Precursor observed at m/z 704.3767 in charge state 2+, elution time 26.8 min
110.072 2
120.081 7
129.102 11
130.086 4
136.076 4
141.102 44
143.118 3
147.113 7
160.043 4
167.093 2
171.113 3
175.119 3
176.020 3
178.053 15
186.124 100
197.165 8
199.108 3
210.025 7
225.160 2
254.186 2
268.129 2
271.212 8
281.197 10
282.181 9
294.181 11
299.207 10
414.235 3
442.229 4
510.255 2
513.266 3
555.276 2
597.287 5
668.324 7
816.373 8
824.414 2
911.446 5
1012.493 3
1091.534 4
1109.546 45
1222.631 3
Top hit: (cam)-KLPTSGVASTDFK (prob. 0.85) or K(cam)LPTSGVASTDFK (prob. 0.05)
Same sequence; the site is what is uncertain.
Formula: C62H102N16O21; Calculated monoisotopic mass: 1406.7405 Da; Precursor mass error: -1.2 ppm; Explained intensity: 71%; Bond coverage: 10 of 12; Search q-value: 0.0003; Neutral mass: 1406.739 Da
Marked peaks under the best match: 120.08 (F immonium), 129.10 (y(1)-H2O), 130.09 (y(1)-NH3), 143.12 (internal VA-CO), 147.11 (y(1)), 171.11 (internal VA), 186.12 (b(1)), 199.11 (internal PT), 271.21 (a(2)), 281.20 (b(2)-H2O), 282.18 (b(2)-NH3), 294.18 (y(2)), 299.21 (b(2)), 442.23 (internal PTSGV), 510.26 (y(4)), 513.27 (internal PTSGVA), 555.28 (y(11)++), 597.29 (y(5)), 668.32 (y(6)), 824.41 (y(8)), 911.45 (y(9)), 1012.49 (y(10)), 1091.53 (y(11)-H2O), 1109.55 (y(11)), 1222.63 (y(12))

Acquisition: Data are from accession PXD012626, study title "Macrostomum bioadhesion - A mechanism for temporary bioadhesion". This one is from Macrostomum lignano. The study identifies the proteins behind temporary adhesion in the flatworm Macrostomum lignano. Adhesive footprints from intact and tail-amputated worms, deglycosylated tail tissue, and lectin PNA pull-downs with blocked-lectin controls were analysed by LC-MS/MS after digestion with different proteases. Sample conditions: strain: DV1; material: adhesive footprints. enzyme=trypsin. For these measurements the instrument was Q Exactive and fragmentation was done by HCD.